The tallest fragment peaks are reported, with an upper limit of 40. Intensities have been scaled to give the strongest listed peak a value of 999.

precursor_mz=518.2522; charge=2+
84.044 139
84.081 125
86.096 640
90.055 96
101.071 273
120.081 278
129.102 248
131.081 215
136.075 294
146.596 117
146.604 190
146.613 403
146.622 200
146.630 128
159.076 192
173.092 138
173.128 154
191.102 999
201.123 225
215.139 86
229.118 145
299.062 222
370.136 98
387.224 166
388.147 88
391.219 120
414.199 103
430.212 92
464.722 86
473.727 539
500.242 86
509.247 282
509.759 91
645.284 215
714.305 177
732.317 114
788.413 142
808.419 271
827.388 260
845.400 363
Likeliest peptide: SAQGSDVSLTA, probability 99%
Mods: none; Error: +1.8 ppm; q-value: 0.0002; Residues whose order the peaks leave open: S1-A2, Q3-V7
Fragment assignments: [(84.044, "immonium Q-NH3"), (86.096, "immonium L/I"), (90.055, "y1+"), (101.071, "immonium Q"), (131.081, "a2+"), (159.076, "b2+"), (173.092, "y2-H2O+"), (173.128, "internal SL-CO"), (191.102, "y2+"), (201.123, "internal SL"), (215.139, "internal LT"), (388.147, "internal QGSD"), (391.219, "y4+"), (509.247, "p-H2O++"), (645.284, "b7+"), (714.305, "b8-H2O+"), (732.317, "b8+"), (827.388, "b9-H2O+"), (845.400, "b9+")]

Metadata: The analysed material came from Homo sapiens. Conditions of this sample: run type: fraction series; strain: SK-N-MC expressing HLA-A*02:01; material: cells; health: Ewing sarcoma; treatment: interferon gamma; dose: 100 IU/mL; time: 24 h; extract: HLA class I peptides (bb7.2 immunoprecipitation); fraction: 4. The workflow contained no protease digestion step. The mass spectrometer used was Orbitrap Fusion, with HCD as the fragmentation method.